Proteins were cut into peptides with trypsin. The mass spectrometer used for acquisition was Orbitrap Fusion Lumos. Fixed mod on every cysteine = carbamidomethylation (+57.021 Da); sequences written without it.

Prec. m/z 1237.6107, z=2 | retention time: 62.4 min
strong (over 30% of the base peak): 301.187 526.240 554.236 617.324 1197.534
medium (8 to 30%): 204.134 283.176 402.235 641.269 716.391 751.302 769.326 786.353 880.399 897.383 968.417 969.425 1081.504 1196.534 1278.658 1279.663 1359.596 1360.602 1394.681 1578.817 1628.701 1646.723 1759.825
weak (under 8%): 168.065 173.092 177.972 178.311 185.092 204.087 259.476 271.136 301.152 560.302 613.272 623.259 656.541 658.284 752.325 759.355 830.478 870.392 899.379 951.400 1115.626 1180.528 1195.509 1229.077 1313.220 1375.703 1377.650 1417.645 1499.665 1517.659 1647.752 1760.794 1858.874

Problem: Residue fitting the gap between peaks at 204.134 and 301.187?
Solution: The peaks are 97.053 apart, matching proline (P) with residue mass 97.053.

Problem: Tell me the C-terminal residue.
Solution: Lysine (K).

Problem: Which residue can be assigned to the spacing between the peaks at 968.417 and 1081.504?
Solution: Gap of 113.087 observed, consistent with residue mass 113.084 for leucine or isoleucine (L/I).

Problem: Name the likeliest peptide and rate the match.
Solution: (pyro)-QGTFHSQQALDYGTQLVGGTTPGK
Confidence: near certain
Alternative assignments: none

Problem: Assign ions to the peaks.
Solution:
m/z 204.134: y2
m/z 283.176: y3-H2O
m/z 301.187: y3
m/z 402.235: y4
m/z 526.240: a5
m/z 554.236: b5
m/z 560.302: y6
m/z 613.272: a6
m/z 617.324: y7
m/z 623.259: b6-H2O
m/z 641.269: b6
m/z 716.391: y8
m/z 769.326: b7
m/z 897.383: b8
m/z 951.400: b9-NH3
m/z 968.417: b9
m/z 969.425: b9+i
m/z 1081.504: b10
m/z 1196.534: b11
m/z 1197.534: b11+i
m/z 1229.077: prec-NH3^2
m/z 1278.658: y13
m/z 1279.663: y13+i
m/z 1359.596: b12
m/z 1360.602: b12+i
m/z 1499.665: b14-H2O
m/z 1517.659: b14
m/z 1628.701: b15-NH3

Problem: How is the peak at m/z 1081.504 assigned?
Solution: The annotation at m/z 1081.504 is b10, which stands for the first 10 residues (QGTFHSQQAL), charge 1+.